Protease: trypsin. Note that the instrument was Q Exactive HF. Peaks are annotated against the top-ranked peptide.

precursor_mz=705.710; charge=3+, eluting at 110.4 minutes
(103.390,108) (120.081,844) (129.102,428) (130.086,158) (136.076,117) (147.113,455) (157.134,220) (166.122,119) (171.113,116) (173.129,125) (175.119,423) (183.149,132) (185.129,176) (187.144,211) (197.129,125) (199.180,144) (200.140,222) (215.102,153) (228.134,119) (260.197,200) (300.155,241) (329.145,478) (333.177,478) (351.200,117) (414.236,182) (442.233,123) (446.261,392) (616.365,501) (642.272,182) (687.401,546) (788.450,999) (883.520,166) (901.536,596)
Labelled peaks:
| m/z | ion |
|---|---|
| 147.113 | y(1) |
| 333.177 | y(3) |
| 446.261 | y(4) |
| 616.365 | y(6) |
| 687.401 | y(7) |
| 788.450 | y(8) |
| 901.536 | y(9) |
| 215.102 | b(2) |
| 329.145 | b(3) |
| 442.233 | b(4) |
| 129.102 | y(1)-H2O |
| 130.086 | y(1)-NH3 |
| 883.520 | y(9)-H2O |
| 414.236 | a(4) |
| 171.113 | internal-GL |
| 200.140 | internal-NL-CO |
| 228.134 | internal-NL |
| 300.155 | internal-LGE |
Plausible peptides:
1. VDNLPTDSTASILTAGLLGEK, 0.99
Formula: C91H155N23O34
Backbone bonds with an ion: 10 of 20
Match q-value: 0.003
Precursor neutral mass: 2114.108 Da